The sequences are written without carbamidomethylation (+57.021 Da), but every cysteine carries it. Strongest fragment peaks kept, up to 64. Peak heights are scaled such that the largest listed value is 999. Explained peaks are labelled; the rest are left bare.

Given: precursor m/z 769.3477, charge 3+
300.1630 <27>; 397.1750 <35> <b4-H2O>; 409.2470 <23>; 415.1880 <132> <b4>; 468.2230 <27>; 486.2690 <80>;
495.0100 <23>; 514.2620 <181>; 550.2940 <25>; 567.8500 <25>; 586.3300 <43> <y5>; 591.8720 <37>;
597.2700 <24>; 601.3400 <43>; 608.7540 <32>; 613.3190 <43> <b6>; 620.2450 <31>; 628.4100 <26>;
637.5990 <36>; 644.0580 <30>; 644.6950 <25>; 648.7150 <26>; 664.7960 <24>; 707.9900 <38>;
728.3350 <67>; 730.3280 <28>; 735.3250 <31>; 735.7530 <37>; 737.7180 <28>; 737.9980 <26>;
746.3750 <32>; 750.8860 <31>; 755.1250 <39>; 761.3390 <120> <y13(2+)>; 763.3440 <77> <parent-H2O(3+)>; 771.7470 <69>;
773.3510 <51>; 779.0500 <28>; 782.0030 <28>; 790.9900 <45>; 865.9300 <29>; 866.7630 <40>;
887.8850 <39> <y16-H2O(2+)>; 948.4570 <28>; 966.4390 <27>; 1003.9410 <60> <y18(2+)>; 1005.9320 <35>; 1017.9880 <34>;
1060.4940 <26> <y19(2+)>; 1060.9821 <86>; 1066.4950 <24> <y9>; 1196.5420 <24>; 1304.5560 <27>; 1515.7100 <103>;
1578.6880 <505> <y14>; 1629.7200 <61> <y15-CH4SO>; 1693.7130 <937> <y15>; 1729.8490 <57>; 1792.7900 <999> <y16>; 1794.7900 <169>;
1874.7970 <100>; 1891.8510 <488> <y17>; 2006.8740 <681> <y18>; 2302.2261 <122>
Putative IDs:
  ADIDVVDGPNDEGEM(ox)FERPGK, highly likely, 85%
Modifications: oxidation on M15
Chemical formula: C96H148N26O38S
Calculated monoisotopic mass: 2305.0169 Da
Precursor mass error: +1.9 ppm
Matched intensity: 66%
Backbone bonds with an ion: 9 of 20
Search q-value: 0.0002
Observed mass: 2305.021 Da
Cleavage: one end was not made by the enzyme
Order taken from the database: A1-D2, P9-E12, G13-F16, E17-K21

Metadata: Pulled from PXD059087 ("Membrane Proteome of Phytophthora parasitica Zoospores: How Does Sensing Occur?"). Sample from Phytophthora nicotianae. Recorded for this sample: material: zoospore flagella membrane fraction; time: zoospore stage; medium: V8 liquid medium, then 2% water agar for 7 days, zoospores released in water; extract: membrane-enriched (Mem-PER), SDS-PAGE gel band in-gel tryptic digest. Proteins were cut into peptides with trypsin. Which instrument? timsTOF Pro.